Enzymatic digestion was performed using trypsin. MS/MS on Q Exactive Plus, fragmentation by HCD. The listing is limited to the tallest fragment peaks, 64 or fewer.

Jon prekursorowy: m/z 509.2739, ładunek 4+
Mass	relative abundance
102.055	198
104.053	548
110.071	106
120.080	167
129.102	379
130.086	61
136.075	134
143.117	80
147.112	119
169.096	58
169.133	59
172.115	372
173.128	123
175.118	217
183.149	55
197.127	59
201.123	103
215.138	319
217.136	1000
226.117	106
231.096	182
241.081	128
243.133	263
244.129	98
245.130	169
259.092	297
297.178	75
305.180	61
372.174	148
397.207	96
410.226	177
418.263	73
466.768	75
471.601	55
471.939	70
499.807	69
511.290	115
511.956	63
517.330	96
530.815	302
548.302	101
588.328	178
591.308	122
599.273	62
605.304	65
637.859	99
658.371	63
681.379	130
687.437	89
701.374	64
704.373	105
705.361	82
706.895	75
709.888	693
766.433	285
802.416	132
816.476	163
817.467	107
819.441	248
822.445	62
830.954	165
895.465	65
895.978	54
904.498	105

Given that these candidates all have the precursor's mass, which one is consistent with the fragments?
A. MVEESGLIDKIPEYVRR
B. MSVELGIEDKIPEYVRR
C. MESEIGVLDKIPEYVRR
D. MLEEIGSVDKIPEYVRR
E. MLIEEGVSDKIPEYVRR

(D)

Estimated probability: 99%
Assignments: 102.06 [immonium E]; 104.05 [immonium M]; 136.08 [immonium Y]; 175.12 [y_1]; 215.14 [int LE-CO]; 217.14 [a_2]; 231.10 [int EE-CO]; 241.08 [int EE-H2O]; 243.13 [int LE]; 244.13 [int DK]; 245.13 [b_2]; 259.09 [int EE]; 297.18 [y_4²⁺]; 372.17 [int LEE]; 410.23 [y_6²⁺]; 466.77 [y_7²⁺]; 511.29 [y_13³⁺]; 530.82 [y_8²⁺]; 588.33 [y_9²⁺]; 637.86 [y_10²⁺]; 681.38 [y_11²⁺]; 701.37 [y_12-NH3²⁺]; 704.37 [y_5-H2O]; 705.36 [y_5-NH3]; 709.89 [y_12²⁺]; 766.43 [y_13²⁺]; 802.42 [y_6-NH3]; 819.44 [y_6]; 822.45 [y_14-NH3²⁺]; 830.95 [y_14²⁺]; 895.47 [y_15²⁺]